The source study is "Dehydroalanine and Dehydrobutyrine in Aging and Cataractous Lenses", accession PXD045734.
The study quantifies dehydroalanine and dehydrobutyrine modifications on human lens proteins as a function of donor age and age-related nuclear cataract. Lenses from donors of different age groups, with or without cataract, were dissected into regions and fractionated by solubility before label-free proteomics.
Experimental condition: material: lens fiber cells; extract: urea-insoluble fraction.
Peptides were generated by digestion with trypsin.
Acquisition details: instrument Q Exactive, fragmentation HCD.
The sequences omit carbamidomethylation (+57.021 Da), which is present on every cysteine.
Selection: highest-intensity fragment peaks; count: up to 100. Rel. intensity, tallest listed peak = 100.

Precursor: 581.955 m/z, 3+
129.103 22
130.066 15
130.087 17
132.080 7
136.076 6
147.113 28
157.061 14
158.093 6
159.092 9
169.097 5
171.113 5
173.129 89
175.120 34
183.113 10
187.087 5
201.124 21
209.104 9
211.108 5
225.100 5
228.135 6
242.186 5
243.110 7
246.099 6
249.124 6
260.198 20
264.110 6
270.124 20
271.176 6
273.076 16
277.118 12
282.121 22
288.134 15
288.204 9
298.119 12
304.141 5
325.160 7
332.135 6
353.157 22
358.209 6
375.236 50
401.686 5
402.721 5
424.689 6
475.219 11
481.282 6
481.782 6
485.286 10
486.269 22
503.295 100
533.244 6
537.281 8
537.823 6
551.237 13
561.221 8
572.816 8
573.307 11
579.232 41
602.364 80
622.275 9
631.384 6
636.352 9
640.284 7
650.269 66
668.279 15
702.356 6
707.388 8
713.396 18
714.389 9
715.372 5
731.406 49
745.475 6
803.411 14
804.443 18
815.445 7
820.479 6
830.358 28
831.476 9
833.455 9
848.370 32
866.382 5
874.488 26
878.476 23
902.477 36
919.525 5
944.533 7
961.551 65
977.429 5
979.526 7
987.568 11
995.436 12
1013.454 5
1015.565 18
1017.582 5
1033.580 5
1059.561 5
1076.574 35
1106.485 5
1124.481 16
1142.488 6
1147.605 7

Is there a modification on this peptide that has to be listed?
Yes, namely deamidation on Q10.

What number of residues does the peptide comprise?
Number of residues: 15.

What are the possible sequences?
1. EWGSHAPTFQ[Deamidated]VQSIR	99%

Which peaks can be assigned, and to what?
y1-NH3 158.09
immonium W 159.09
int AP 169.10
int SI-CO 173.13
y1 175.12
int SI-H2O 183.11
int SI 201.12
int HA 209.10
int SH 225.10
int VQ 228.14
int TF 249.12
int GSH-H2O 264.11
y2-NH3 271.18
int FQ[Deamidated] 277.12
int GSH 282.12
a2 288.13
y2 288.20
b2-H2O 298.12
int GSHA 353.16
y3-NH3 358.21
y3 375.24
b8-H2O++ 424.69
int PTFQ[Deamidated] 475.22
y4-H2O 485.29
y4-NH3 486.27
y4 503.30
b5-H2O 579.23
y5 602.36
a6 640.28
b6-H2O 650.27
b6 668.28
y6-H2O 713.40
y6 731.41
b8-H2O 848.37
b8 866.38
y7 878.48
y8 979.53
b9-H2O 995.44
b9 1013.45
y9 1076.57
b10-H2O 1124.48
b10 1142.49
y10 1147.61

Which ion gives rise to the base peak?
m/z 503.295: y4, the last 4 residues (QSIR), charge 1+.

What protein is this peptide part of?
Beta-crystallin A4 (CRYBA4, P53673), residues 178 to 192.

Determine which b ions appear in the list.
b6, b8, b9 and b10.